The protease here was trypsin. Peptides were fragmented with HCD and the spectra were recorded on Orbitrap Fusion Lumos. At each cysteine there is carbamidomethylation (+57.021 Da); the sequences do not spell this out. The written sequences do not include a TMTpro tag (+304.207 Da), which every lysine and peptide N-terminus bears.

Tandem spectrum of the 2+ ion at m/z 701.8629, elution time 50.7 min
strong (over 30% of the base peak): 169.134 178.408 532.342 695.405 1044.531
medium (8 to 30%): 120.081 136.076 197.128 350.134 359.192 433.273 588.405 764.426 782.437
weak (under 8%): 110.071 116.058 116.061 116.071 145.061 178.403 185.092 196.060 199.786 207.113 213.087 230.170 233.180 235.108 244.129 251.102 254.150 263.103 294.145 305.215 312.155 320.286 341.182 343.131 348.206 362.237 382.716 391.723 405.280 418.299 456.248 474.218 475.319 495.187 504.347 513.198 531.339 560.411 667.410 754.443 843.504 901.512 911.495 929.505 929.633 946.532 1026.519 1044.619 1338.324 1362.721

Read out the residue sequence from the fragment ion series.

For precursor m/z 701.8629 and charge 2+: neutral mass 1401.711 Da.

With a proton (1.007) as the starting point, the b ladder from the N-terminus reads:
b1 362.237: +361.230 = G with the terminal +304.21
b2 433.273: +71.036 = A
b3 532.342: +99.069 = V
b4 695.405: +163.063 = Y
b5 782.437: +87.032 = S
b6 929.505: +147.068 = F
b7 1044.531: +115.026 = D
Beyond the last b ion, up to the whole peptide (MH+, less water): 340.18 = a stretch that the mass alone does not identify

Reading, N- to C-terminus: GAVYSFD<340.18> (unresolved stretches are given as masses).

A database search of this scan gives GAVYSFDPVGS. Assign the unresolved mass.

PVGS accounts for the 340.18 gap (calc. 340.175).
Calculated mass 1401.710 Da; observed 1401.711 Da.

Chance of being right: 99%
Assigned peaks:
- imm(F), 120.081
- imm(Y), 136.076
- y2-18, 145.061
- internal-PV-28, 169.134
- internal-DP-28, 185.092
- internal-PV, 197.128
- internal-SF-28, 207.113
- internal-DP, 213.087
- internal-SF, 235.108
- y3-18, 244.129
- internal-YS, 251.102
- internal-PVG, 254.150
- internal-FD, 263.103
- tag ion, 305.215
- internal-DPV, 312.155
- y4-18, 341.182
- internal-SFD, 350.134
- y4, 359.192
- b1, 362.237
- a2, 405.280
- b2, 433.273
- y5, 474.218
- a3, 504.347
- internal-YSFD, 513.198
- b3, 532.342
- a4, 667.410
- b4, 695.405
- a5, 754.443
- b5-18, 764.426
- b5, 782.437
- a6, 901.512
- b6-18, 911.495
- b6, 929.505
- b7-18, 1026.519
- b7, 1044.531